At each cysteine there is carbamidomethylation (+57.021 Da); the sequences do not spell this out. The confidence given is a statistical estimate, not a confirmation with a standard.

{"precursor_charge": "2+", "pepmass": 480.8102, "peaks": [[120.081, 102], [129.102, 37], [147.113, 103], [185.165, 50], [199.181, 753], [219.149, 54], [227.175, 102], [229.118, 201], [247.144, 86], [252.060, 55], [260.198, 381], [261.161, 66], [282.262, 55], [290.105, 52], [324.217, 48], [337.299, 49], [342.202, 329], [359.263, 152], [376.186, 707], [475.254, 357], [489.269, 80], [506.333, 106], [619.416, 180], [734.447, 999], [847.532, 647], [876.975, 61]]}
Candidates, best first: {"ILEVFVLK": "99%"}
PTMs: none
Calculated mass: 959.6056 Da
Share of listed intensity explained: 89%
Bond coverage: 6 of 7
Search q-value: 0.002
Precursor neutral mass: 959.606 Da
Order taken from the database: E3-V4
Peak labels:
- F immonium, 120.081
- y1-H2O, 129.102
- y1, 147.113
- a2, 199.181
- int VF-CO, 219.149
- b2, 227.175
- int EV, 229.118
- int VF, 247.144
- y2, 260.198
- int LEV, 342.202
- y3, 359.263
- int EVF, 376.186
- int EVFV, 475.254
- int LEVF, 489.269
- y4, 506.333
- y6, 734.447
- y7, 847.532

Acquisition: The study's record names Spodoptera frugiperda and Trichoplusia ni. Proteolytic enzyme: trypsin. Note that fragments of known charge are reported as if singly charged.